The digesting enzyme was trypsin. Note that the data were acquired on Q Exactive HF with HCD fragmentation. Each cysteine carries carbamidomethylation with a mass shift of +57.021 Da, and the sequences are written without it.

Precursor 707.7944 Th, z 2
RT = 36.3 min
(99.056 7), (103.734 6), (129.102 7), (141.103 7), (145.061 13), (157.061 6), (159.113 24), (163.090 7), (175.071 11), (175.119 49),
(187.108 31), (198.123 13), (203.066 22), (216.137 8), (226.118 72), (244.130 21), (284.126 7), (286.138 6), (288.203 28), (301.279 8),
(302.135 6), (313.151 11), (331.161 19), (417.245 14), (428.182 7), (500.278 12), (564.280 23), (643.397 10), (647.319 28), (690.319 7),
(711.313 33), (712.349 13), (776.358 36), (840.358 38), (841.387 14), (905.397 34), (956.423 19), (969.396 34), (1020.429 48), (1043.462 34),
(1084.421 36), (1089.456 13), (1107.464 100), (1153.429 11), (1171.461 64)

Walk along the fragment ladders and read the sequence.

With m/z 707.7944 and charge 2+, the precursor has a neutral mass of 1413.574 Da.

y series, C-terminal residue first, counted from water plus a proton (19.018):
y1 175.119: +156.101 = R
y2 288.203: +113.084 = L/I
y3 417.245: +129.042 = E
y4 564.280: +147.035 = M(+15.99)
y5 711.313: +147.033 = M(+15.99)
y6 840.358: +129.045 = E
y7 969.396: +129.038 = E
y8 1084.421: +115.025 = D
y9 1171.461: +87.040 = S
What is left from the last y ion to MH+: 243.12 = possibly D + K, or G + W, or R + S (order not shown)

b series, N-terminal residue first, counted from a proton (1.007):
b2 145.061: +144.054 = possibly G + S (order not shown)
b3 244.130: +99.069 = V
b4 331.161: +87.031 = S

These singly charged ions give only part of the sequence: (144.054 Da)VSDEEM[+15.9949]M[+15.9949]ELR. Leu and Ile weigh the same, so both are written L.

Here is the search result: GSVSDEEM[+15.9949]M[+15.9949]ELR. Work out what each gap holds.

The gap of 144.054 is GS, calculated 144.053.
Calculated mass 1413.575 Da; observed 1413.574 Da.

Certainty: 99%
Explained peaks:
- b2, 145.061
- internal SV-CO, 159.113
- internal SD-CO, 175.071
- y1, 175.119
- internal SV, 187.108
- internal SD, 203.066
- a3, 216.137
- b3-H2O, 226.118
- b3, 244.130
- internal VSD-H2O, 284.126
- y2, 288.203
- internal VSD, 302.135
- b4-H2O, 313.151
- b4, 331.161
- y3, 417.245
- b5-H2O, 428.182
- y4, 564.280
- y5-CH4SO, 647.319
- y5, 711.313
- y6-CH4SO, 776.358
- y6, 840.358
- y7-CH4SO, 905.397
- y7, 969.396
- y8-CH4SO, 1020.429
- y8, 1084.421
- y9-CH4SO, 1107.464
- y9, 1171.461